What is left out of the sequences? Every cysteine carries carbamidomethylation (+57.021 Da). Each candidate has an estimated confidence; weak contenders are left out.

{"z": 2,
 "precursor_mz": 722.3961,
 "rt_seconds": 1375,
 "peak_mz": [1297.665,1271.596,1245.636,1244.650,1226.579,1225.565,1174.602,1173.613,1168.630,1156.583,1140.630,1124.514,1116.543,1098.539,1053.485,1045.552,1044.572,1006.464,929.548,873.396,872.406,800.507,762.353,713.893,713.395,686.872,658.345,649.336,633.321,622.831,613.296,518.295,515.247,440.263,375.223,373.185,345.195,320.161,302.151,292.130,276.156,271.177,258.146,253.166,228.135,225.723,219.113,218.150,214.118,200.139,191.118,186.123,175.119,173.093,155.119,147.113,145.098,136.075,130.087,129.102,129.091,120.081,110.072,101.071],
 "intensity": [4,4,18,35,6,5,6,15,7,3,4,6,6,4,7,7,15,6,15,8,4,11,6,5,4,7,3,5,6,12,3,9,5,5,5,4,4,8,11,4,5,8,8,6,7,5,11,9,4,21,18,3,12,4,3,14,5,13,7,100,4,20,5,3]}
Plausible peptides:
* AKAEDEGVRIVEK, probability 99%
Modifications: none
Molecular formula: C61H106N18O22
Monoisotopic mass: 1442.7729 Da
Precursor mass error: +3.3 ppm
Matched intensity: 53%
Measured neutral mass: 1442.778 Da
Residues whose order the peaks leave open: G7-I10
Fragment annotation:
129.102	y1-H2O
130.087	y1-NH3
147.113	y1
200.139	b2
253.166	b3-H2O
258.146	y2-H2O
271.177	b3
276.156	y2
375.223	y3
515.247	b5
622.831	y11²⁺
649.336	b12²⁺
686.872	y12²⁺
713.395	precursor-H2O²⁺
713.893	precursor-NH3²⁺
800.507	y7
929.548	y8
1044.572	y9
1156.583	y10-NH3
1168.630	b11
1173.613	y10
1244.650	y11
1297.665	b12

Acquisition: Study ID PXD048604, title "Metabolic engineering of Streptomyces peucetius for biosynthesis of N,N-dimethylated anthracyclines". Organism: Streptomyces peucetius subsp. caesius. Proteolysis was carried out with trypsin. Instrument: Q Exactive HF; fragmentation: HCD.